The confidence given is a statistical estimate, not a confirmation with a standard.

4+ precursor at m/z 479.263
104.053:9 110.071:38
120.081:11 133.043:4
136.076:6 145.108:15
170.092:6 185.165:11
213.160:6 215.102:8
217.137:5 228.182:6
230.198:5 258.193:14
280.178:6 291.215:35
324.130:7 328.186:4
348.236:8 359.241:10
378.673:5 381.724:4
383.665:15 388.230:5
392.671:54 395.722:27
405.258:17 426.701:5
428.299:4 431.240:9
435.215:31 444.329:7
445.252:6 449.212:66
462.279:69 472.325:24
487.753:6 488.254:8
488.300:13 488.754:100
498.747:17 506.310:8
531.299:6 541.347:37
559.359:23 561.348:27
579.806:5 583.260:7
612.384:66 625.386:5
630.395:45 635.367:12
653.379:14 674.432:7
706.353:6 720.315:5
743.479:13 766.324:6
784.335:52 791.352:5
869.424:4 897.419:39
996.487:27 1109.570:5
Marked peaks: 104.05 -> imm(M) | 110.07 -> imm(H) | 145.11 -> whole tag | 185.17 -> internal IV-CO | 213.16 -> internal IV | 291.22 -> y1 | 324.13 -> internal HAD | 383.67 -> b6-H2O++ | 388.23 -> y2-NH3 | 392.67 -> b6++ | 405.26 -> y2 | 445.25 -> y3-NH3 | 449.21 -> b7++ | 462.28 -> y3 | 498.75 -> b8++ | 561.35 -> y4 | 583.26 -> b4 | 674.43 -> y5 | 766.32 -> b6-H2O | 784.34 -> b6 | 869.42 -> a7 | 897.42 -> b7 | 996.49 -> b8 | 1109.57 -> b9
Rank 1: [+144.1021]-DHADSNIVIMLVGNK[+144.1021] - 99%
Theoretical neutral mass: 1913.0284 Da
Bond coverage: 10 of 14
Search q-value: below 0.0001
Neutral mass: 1913.023 Da
Order not shown by the fragments: D1-D4, S5-N6

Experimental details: Sample: Mus musculus. Conditions of this sample: material: sperm; itraq mix: Cmtm4 knockout and wild type. The proteins had been digested by trypsin. The instrument in this experiment was Q Exactive.